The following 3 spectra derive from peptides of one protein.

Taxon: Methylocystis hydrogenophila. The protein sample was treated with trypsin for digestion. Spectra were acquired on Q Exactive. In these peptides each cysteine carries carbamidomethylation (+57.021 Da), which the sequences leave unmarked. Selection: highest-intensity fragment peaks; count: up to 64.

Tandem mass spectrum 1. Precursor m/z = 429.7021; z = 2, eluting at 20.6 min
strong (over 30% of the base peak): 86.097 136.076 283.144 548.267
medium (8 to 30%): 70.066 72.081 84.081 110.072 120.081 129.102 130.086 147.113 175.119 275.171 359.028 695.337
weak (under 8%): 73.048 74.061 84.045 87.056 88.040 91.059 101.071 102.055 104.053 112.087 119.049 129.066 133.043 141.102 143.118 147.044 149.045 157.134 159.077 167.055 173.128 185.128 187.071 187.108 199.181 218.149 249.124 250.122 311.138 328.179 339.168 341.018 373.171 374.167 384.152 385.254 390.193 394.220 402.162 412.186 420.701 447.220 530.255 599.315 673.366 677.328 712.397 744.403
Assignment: YFTGDGAK
Probability: 99%
Ion assignments: [(147.113, "y1"), (218.149, "y2"), (275.171, "y3"), (390.193, "y4"), (447.220, "y5"), (548.267, "y6"), (695.337, "y7"), (311.138, "b2"), (412.186, "b3"), (129.102, "y1-H2O"), (130.086, "y1-NH3"), (373.171, "y4-NH3"), (530.255, "y6-H2O"), (677.328, "y7-H2O"), (339.168, "y7-H2O^2+"), (283.144, "a2"), (420.701, "parent-H2O^2+"), (101.071, "int. GA-CO"), (129.066, "int. GA"), (159.077, "int. TG"), (249.124, "int. FT"), (74.061, "imm. T"), (84.081, "imm. K-NH3"), (88.040, "imm. D"), (120.081, "imm. F"), (136.076, "imm. Y")]

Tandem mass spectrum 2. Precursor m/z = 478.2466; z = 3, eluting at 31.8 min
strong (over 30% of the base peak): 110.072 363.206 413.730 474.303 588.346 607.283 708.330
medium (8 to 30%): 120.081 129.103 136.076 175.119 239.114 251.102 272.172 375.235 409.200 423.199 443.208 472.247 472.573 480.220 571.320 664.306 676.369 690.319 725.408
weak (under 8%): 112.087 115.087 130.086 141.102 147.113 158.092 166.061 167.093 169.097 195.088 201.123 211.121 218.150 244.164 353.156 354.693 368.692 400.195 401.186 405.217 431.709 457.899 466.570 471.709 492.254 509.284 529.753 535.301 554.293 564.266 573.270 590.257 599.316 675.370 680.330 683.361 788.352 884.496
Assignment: RTSFDTHNVSIR
Probability: 99%
Ion assignments: [(175.119, "y1"), (375.235, "y3"), (474.303, "y4"), (588.346, "y5"), (725.408, "y6"), (363.206, "y6^2+"), (413.730, "y7^2+"), (492.254, "b4"), (607.283, "b5"), (708.330, "b6"), (423.199, "b7^2+"), (480.220, "b8^2+"), (529.753, "b9^2+"), (573.270, "b10^2+"), (158.092, "y1-NH3"), (571.320, "y5-NH3"), (354.693, "y6-NH3^2+"), (405.217, "y7-NH3^2+"), (590.257, "b5-NH3"), (690.319, "b6-H2O"), (471.709, "b8-NH3^2+"), (564.266, "b10-H2O^2+"), (472.247, "parent-H2O^3+"), (472.573, "parent-NH3^3+"), (201.123, "int. SI"), (239.114, "int. TH"), (353.156, "int. THN"), (110.072, "imm. H"), (112.087, "imm. R-NH3"), (120.081, "imm. F")]

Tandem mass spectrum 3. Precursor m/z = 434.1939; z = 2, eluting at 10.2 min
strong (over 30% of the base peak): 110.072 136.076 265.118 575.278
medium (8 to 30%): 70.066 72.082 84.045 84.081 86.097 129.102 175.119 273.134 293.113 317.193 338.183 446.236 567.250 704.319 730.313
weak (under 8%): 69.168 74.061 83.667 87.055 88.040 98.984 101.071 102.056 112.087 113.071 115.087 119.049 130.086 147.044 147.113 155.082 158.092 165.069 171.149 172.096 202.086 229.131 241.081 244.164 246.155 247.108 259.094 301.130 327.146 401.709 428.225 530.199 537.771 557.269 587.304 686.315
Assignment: YEEEAAR
Probability: 99%
Ion assignments: [(175.119, "y1"), (246.155, "y2"), (317.193, "y3"), (446.236, "y4"), (575.278, "y5"), (704.319, "y6"), (293.113, "b2"), (158.092, "y1-NH3"), (229.131, "y2-NH3"), (428.225, "y4-H2O"), (557.269, "y5-H2O"), (686.315, "y6-H2O"), (265.118, "a2"), (241.081, "int. EE-H2O"), (259.094, "int. EE"), (84.045, "imm. E-H2O"), (102.056, "imm. E"), (112.087, "imm. R-NH3"), (136.076, "imm. Y")]

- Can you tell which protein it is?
  Acetyl-coenzyme A synthetase (acs, A0ABX6EJQ9, Methylocystis rosea).

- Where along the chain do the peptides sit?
  RTSFDTHNVSIR (56-67), YEEEAAR (233-239), YFTGDGAK (492-499).

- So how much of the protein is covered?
  27 of 644 residues; coverage 4%.